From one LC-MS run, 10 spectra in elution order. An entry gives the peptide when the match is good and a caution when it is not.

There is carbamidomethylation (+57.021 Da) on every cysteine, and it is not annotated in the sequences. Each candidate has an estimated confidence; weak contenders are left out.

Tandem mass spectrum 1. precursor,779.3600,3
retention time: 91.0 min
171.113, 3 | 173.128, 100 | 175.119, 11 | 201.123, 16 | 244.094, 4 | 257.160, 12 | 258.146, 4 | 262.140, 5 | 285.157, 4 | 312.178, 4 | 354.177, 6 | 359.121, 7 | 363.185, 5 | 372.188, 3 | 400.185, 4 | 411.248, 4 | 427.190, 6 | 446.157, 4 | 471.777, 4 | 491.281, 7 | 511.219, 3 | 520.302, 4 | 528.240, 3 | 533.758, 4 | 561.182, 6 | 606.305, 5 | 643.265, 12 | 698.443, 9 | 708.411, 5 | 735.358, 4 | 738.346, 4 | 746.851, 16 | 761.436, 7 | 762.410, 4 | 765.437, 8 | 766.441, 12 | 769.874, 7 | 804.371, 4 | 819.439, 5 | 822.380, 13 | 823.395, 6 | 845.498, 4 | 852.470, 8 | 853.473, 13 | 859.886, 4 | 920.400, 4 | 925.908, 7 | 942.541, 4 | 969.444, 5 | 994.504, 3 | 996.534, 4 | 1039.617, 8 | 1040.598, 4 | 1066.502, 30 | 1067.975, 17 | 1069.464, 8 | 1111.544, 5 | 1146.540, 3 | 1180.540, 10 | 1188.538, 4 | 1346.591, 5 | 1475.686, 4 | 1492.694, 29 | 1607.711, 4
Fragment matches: 171.113 (internal-IG) | 173.128 (a2) | 201.123 (b2) | 244.094 (internal-DQ) | 258.146 (b3) | 262.140 (y2) | 285.157 (internal-IGGG) | 354.177 (b5-H2O) | 359.121 (internal-DQD) | 363.185 (y3) | 372.188 (b5) | 427.190 (internal-PSQN) | 491.281 (y4) | 533.758 (y9++) | 606.305 (y5) | 735.358 (y6) | 738.346 (y13-NH3++) | 746.851 (y13++) | 804.371 (y14++) | 822.380 (y7) | 859.886 (y15-NH3++) | 925.908 (y16++) | 969.444 (y8) | 1066.502 (y9) | 1067.975 (y20++) | 1180.540 (y10) | 1475.686 (y13-NH3) | 1492.694 (y13) | 1607.711 (y14)
Plausible peptides: {"SIGGGIDQDPSQNPFSEDKTDK isolated at M+1": "90%"}
Modifications: none | Calculated mass: 2334.0612 Da | Explained intensity: 61% | Protein's organism: Homo sapiens | Residues the ladder does not order: S1-I2, D7-Q8, P10-Q12, D21-K22

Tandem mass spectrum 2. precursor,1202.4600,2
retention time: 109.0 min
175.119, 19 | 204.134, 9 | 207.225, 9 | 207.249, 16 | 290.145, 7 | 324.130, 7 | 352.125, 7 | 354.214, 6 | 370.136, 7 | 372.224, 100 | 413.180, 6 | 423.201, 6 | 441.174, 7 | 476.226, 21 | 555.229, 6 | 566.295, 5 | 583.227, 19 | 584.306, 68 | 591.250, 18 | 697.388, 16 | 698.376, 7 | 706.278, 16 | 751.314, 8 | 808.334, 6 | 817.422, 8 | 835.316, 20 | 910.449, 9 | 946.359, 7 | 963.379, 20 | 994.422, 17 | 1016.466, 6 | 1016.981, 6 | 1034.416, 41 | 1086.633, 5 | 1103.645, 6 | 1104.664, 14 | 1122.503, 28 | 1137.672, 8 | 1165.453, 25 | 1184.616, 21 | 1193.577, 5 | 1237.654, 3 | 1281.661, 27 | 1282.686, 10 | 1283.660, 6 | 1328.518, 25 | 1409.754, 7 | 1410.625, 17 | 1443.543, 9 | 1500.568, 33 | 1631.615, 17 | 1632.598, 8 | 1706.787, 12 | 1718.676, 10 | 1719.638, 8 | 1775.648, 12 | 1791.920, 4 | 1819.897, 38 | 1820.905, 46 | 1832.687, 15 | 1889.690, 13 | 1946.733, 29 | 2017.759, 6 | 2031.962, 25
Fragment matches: 175.119 (y1) | 290.145 (y2) | 370.136 (b5-NH3) | 441.174 (b6-NH3) | 476.226 (y3) | 591.250 (y4) | 706.278 (y5) | 835.316 (y6) | 946.359 (y7-NH3) | 963.379 (y7) | 1034.416 (y8) | 1165.453 (y9) | 1328.518 (y10) | 1443.543 (y11) | 1500.568 (y12) | 1631.615 (y13) | 1775.648 (y15) | 1832.687 (y16) | 1889.690 (y17) | 1946.733 (y18) | 2017.759 (y19)
Plausible peptides: {"SAGNGAGGGGSMGDYMAQEDDWDR": "99%"}
Modifications: none | Calculated mass: 2402.9128 Da | Explained intensity: 36% | Protein's organism: Homo sapiens | Residues the ladder does not order: S1-G5, G10-S11

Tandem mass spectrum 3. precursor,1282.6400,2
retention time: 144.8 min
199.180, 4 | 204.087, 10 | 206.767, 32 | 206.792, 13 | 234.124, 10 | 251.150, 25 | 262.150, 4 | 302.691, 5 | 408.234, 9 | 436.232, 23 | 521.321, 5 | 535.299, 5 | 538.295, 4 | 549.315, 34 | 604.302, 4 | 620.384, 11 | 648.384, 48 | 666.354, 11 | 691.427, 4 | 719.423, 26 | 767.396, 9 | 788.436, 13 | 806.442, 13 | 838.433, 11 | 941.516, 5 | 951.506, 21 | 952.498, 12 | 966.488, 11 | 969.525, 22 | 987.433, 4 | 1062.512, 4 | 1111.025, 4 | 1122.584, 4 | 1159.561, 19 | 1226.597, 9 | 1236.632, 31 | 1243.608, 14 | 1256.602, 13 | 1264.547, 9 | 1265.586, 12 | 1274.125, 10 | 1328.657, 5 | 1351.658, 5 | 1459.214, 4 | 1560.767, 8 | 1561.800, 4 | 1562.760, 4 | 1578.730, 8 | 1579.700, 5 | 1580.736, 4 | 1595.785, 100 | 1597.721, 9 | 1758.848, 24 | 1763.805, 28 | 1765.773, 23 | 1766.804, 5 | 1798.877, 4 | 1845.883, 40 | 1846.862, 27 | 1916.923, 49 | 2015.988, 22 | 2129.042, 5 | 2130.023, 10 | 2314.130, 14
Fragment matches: 251.150 (b2) | 262.150 (y2) | 408.234 (a5) | 436.232 (b5) | 521.321 (a6) | 538.295 (y4) | 549.315 (b6) | 620.384 (a7) | 648.384 (b7) | 666.354 (y6) | 691.427 (a8) | 719.423 (b8) | 767.396 (y7) | 788.436 (b9-H2O) | 806.442 (b9) | 838.433 (y8) | 941.516 (a10) | 951.506 (b10-H2O) | 966.488 (y9) | 969.525 (b10) | 1122.584 (y11) | 1236.632 (y12) | 1274.125 (precursor-NH3++) | 1328.657 (b13) | 1351.658 (y13) | 1578.730 (y15-NH3) | 1595.785 (y15) | 1758.848 (y16) | 1845.883 (y17) | 1916.923 (y18) | 2015.988 (y19) | 2129.042 (y20) | 2314.130 (y23)
Plausible peptides: {"LHGGALVASYPFDNGVQATGALYSR": "99%"}
Modifications: none | Calculated mass: 2563.2819 Da | Explained intensity: 66% | Protein's organism: Homo sapiens | Residues the ladder does not order: L1-H2, G3-A5, P11-F12, G15-V16, G20-A21, L22-Y23, S24-R25

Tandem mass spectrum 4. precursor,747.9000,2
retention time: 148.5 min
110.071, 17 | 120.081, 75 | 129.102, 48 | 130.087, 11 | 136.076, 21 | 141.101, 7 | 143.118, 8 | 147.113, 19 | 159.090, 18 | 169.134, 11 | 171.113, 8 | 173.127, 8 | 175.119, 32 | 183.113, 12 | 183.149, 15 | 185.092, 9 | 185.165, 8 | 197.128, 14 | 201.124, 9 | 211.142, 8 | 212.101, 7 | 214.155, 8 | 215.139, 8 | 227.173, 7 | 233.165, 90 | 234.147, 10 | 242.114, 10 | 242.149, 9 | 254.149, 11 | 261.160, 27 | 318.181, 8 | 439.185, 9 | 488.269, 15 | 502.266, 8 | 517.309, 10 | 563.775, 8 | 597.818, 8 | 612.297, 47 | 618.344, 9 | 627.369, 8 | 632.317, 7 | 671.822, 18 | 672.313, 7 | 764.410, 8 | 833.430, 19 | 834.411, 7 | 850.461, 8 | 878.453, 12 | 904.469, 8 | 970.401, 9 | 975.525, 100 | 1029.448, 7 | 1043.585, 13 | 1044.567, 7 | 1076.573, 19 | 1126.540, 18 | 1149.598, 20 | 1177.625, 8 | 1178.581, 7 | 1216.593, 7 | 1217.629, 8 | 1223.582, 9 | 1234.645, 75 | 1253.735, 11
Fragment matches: 120.081 (imm F) | 143.118 (internal-IG-CO) | 171.113 (internal-IG) | 175.119 (y1) | 233.165 (a2) | 261.160 (b2) | 318.181 (b3) | 488.269 (y8++) | 502.266 (b5-H2O) | 975.525 (y8) | 1076.573 (y9) | 1177.625 (y10) | 1234.645 (y11)
Plausible peptides: {"FIGTTPNSFELIR": "90%"}
Modifications: none | Calculated mass: 1493.7878 Da | Explained intensity: 43% | Protein's organism: Homo sapiens | Residues the ladder does not order: F1-I2, P6-I12

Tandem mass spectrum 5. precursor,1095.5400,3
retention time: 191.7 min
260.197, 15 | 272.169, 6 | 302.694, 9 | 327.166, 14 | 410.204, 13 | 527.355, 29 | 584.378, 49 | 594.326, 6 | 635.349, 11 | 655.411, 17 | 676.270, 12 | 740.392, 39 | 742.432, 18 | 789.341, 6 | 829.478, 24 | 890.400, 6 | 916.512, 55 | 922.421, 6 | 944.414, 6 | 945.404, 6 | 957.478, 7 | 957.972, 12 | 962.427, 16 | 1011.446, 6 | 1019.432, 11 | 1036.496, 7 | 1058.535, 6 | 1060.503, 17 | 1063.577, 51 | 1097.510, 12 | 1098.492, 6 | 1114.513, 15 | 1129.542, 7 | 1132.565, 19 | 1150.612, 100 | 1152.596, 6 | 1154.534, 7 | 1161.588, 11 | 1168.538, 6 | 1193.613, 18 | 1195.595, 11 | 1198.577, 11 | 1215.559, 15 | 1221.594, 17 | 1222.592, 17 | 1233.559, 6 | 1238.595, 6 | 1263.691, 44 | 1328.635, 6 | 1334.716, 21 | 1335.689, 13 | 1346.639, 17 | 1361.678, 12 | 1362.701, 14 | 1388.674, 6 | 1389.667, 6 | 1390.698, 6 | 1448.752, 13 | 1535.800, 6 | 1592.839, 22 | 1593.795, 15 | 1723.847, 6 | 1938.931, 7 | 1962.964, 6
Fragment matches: 260.197 (y2) | 527.355 (y5) | 584.378 (y6) | 655.411 (y7) | 742.432 (y8) | 829.478 (y9) | 916.512 (y10) | 944.414 (b12-H2O) | 945.404 (b12-NH3) | 962.427 (b12) | 1019.432 (b13) | 1063.577 (y11) | 1114.513 (b14-H2O) | 1150.612 (y12) | 1215.559 (b15-H2O) | 1233.559 (b15) | 1263.691 (y13) | 1328.635 (b16-H2O) | 1334.716 (y14) | 1346.639 (b16) | 1448.752 (y15) | 1535.800 (y16) | 1592.839 (y17) | 1723.847 (y18) | 1938.931 (y21)
Plausible peptides: {"NSTGGSSSGGGIGLTLGGTMGSNALSFSSSAGPGLLK": "99%"}
Modifications: none | Calculated mass: 3283.5990 Da | Explained intensity: 58% | Protein's organism: Homo sapiens | Residues the ladder does not order: N1-I12, L14-T15, G17-T19, P33-L35, L36-K37

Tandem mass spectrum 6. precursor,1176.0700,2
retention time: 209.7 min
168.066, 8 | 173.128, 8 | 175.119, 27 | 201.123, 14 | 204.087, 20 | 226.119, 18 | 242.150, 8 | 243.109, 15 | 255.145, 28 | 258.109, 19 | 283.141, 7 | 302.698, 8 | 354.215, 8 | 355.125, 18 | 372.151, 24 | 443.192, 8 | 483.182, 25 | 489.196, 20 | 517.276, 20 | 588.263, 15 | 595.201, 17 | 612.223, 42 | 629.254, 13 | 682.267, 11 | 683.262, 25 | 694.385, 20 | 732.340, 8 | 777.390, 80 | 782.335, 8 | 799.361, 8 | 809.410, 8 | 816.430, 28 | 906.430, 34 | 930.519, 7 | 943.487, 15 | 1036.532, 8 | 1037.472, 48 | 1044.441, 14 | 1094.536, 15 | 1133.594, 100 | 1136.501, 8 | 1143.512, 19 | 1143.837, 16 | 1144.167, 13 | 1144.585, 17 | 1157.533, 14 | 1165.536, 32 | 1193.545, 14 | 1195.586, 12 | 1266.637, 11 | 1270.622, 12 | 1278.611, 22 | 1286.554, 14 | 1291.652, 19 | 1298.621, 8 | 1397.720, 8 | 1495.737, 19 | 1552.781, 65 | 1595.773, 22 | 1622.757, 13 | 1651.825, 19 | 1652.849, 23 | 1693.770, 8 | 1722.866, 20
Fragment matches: 255.145 (y2) | 258.109 (b2) | 354.215 (y3) | 355.125 (b3-NH3) | 372.151 (b3) | 443.192 (internal-NQEA) | 483.182 (b4-NH3) | 517.276 (y4) | 612.223 (b5-NH3) | 629.254 (b5) | 682.267 (b6-H2O) | 683.262 (b6-NH3) | 782.335 (b7-NH3) | 799.361 (b7) | 816.430 (y7) | 1144.585 (y10) | 1291.652 (y11) | 1495.737 (y13) | 1552.781 (y14) | 1651.825 (y15) | 1722.866 (y16)
Plausible peptides: {"QENQEAVGGFFSQIGELYVVH": "99%"}
Modifications: none | Calculated mass: 2350.1230 Da | Explained intensity: 35% | Protein's organism: Homo sapiens | Residues the ladder does not order: Q1-E2, Q4-E5, G9-F10, S12-I14, G15-L17, V20-H21

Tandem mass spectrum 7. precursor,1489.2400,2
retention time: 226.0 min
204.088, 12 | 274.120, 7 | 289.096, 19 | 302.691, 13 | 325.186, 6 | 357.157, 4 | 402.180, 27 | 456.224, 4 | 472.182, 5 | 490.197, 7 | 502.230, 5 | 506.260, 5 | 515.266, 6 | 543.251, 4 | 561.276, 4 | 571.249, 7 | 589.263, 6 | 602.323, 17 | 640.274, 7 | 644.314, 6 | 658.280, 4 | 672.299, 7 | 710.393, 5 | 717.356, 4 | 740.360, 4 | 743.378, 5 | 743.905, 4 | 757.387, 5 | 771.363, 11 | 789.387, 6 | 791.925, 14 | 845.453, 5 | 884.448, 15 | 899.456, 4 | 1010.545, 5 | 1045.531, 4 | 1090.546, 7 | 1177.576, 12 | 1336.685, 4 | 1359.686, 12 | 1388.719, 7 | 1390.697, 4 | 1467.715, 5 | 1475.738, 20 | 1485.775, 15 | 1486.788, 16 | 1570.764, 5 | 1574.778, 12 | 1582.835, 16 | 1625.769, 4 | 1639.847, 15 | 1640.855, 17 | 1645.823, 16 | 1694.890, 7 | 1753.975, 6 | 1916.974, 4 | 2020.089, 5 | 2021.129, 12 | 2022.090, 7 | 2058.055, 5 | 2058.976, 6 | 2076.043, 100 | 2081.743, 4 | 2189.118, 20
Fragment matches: 274.120 (b2) | 325.186 (internal-PQV) | 357.157 (b3-H2O) | 472.182 (b4-H2O) | 490.197 (b4) | 502.230 (internal-WTDV) | 506.260 (y4) | 571.249 (b5-H2O) | 589.263 (b5) | 658.280 (b6-H2O) | 717.356 (y6) | 771.363 (b7-H2O) | 789.387 (b7) | 845.453 (y7) | 884.448 (b8-H2O) | 1090.546 (y10) | 1177.576 (y11) | 1475.738 (y14) | 1645.823 (y16) | 2058.055 (y20-H2O) | 2058.976 (y20-NH3) | 2076.043 (y20) | 2189.118 (y21)
Plausible peptides: {"SWTDVSLLPAFDAVGQLSSGTKPNPQVY": "90%"}
Modifications: none | Calculated mass: 2976.4869 Da | Explained intensity: 45% | Protein's organism: Homo sapiens | Residues the ladder does not order: S1-W2, T3-D4, S6-L7, P9-D12, A13-V14, G15-L17, S19-T21, P23-N24, P25-Y28

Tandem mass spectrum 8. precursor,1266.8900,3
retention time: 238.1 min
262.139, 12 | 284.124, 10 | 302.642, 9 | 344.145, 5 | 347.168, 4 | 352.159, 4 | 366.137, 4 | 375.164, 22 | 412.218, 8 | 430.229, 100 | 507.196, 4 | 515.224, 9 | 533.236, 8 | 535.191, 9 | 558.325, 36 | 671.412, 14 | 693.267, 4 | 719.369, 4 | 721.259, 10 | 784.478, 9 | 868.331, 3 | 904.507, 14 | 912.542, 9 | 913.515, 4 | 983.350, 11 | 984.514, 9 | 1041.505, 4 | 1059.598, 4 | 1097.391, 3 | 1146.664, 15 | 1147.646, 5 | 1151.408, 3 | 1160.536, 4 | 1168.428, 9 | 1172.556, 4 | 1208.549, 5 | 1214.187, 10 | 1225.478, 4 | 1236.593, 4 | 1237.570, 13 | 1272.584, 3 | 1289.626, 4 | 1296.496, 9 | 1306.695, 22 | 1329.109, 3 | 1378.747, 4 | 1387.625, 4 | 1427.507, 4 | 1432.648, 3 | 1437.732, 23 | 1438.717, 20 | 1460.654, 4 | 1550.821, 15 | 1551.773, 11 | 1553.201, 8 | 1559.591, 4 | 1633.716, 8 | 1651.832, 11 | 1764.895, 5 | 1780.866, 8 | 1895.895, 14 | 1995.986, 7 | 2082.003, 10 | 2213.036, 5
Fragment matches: 262.139 (y2) | 284.124 (internal-PAD) | 344.145 (internal-VDE) | 352.159 (b4-H2O) | 375.164 (internal-PNY) | 412.218 (y4-H2O) | 430.229 (y4) | 515.224 (b5-H2O) | 533.236 (b5) | 558.325 (y5) | 671.412 (y6) | 693.267 (b6) | 719.369 (y12++) | 721.259 (internal-PNYCGE) | 784.478 (y7) | 912.542 (y8) | 1041.505 (y18++) | 1146.664 (y10) | 1172.556 (y20++) | 1236.593 (y22++) | 1306.695 (y11) | 1329.109 (y24++) | 1437.732 (y12) | 1550.821 (y13) | 1553.201 (y28++) | 1651.832 (y14) | 1780.866 (y15) | 1895.895 (y16) | 2082.003 (y18) | 2213.036 (y19)
Plausible peptides: {"SAPNYCGEFDNAGAMMSVDETLMCSFQILKPADK isolated at M+1": "50%", "SAPNYCGEFDN[Deamidated]AGAMMSVDETLMCSFQILKPADK": "35%"}
Protein's organism: Homo sapiens

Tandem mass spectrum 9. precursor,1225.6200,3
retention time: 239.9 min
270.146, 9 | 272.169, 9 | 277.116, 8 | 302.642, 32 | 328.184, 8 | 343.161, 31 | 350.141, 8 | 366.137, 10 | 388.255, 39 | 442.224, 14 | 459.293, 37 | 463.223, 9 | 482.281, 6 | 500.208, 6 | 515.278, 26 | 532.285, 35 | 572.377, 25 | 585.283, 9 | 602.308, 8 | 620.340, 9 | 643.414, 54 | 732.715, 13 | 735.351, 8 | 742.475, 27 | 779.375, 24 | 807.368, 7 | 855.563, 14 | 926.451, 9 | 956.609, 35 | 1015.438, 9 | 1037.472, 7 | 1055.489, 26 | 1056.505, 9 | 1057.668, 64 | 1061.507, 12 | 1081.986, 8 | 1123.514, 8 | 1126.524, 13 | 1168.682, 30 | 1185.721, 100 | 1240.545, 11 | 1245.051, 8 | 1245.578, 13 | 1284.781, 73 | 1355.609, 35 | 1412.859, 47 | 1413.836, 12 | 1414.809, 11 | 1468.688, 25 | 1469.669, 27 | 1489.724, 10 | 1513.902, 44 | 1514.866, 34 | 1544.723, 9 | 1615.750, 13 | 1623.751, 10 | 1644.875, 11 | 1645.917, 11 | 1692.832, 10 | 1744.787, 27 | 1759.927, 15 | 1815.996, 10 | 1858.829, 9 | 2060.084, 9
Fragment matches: 277.116 (internal-FE) | 343.161 (internal-NDL) | 388.255 (y4) | 459.293 (y5) | 572.377 (y6) | 643.414 (y7) | 742.475 (y8) | 779.375 (b7) | 855.563 (y9) | 926.451 (b8) | 956.609 (y10) | 1015.438 (b18++) | 1037.472 (b9-H2O) | 1055.489 (b9) | 1057.668 (y11) | 1126.524 (b10) | 1168.682 (y12-NH3) | 1185.721 (y12) | 1245.051 (b22++) | 1284.781 (y13) | 1355.609 (b12) | 1412.859 (y14) | 1468.688 (b13) | 1513.902 (y15) | 1615.750 (b14) | 1744.787 (b15) | 1815.996 (y18) | 1858.829 (b16)
Plausible peptides: {"GMKPHDIFEANDLFENGNMTQVQTTLVALAGLAK isolated at M+1": "80%", "GMKPHDIFEANDLFENGNMTQ[Deamidated]VQTTLVALAGLAK": "5%"}
Protein's organism: Homo sapiens

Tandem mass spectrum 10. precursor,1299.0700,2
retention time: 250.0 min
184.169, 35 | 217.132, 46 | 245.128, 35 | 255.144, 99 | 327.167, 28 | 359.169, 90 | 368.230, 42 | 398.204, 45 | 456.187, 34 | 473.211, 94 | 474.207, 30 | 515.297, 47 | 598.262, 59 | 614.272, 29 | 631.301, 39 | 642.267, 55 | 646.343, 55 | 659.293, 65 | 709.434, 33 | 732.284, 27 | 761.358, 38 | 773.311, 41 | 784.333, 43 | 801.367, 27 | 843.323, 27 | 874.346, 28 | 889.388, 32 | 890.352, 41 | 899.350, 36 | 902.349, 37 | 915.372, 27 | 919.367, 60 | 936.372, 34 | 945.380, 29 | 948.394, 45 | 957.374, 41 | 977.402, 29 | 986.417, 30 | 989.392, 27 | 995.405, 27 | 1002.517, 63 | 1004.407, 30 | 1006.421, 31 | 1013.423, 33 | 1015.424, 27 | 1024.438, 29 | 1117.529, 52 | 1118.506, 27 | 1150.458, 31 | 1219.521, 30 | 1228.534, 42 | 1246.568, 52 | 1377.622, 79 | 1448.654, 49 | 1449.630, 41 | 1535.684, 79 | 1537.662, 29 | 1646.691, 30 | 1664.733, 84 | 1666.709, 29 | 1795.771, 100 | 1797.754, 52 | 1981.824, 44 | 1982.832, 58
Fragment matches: 217.132 (internal-PF-CO) | 245.128 (internal-PF) | 255.144 (y2) | 359.169 (internal-PFN) | 368.230 (y3) | 473.211 (internal-PFNN) | 515.297 (y4) | 598.262 (b6-NH3) | 646.343 (y5) | 659.293 (internal-PFNNW) | 761.358 (y6) | 784.333 (b7-NH3) | 801.367 (b7) | 889.388 (y15-H2O++) | 915.372 (b8-NH3) | 1002.517 (y8) | 1117.529 (y9) | 1219.521 (b11) | 1246.568 (y10) | 1377.622 (y11) | 1448.654 (y12) | 1535.684 (y13) | 1646.691 (y14-H2O) | 1664.733 (y14) | 1795.771 (y15) | 1981.824 (y16) | 1982.832 (y16 iso1)
Plausible peptides: {"AAPFNNWMESAMEDLQDMFIVH isolated at M+1": "90%"}
Modifications: none | Calculated mass: 2595.1233 Da | Explained intensity: 54% | Protein's organism: Homo sapiens | Residues the ladder does not order: A1-N6, L15-Q16, V21-H22

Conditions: Organism: Homo sapiens. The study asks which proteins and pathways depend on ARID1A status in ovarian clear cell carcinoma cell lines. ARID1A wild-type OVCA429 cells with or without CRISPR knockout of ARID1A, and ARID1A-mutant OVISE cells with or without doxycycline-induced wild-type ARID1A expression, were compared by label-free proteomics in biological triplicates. The experiment used HCD for fragmentation.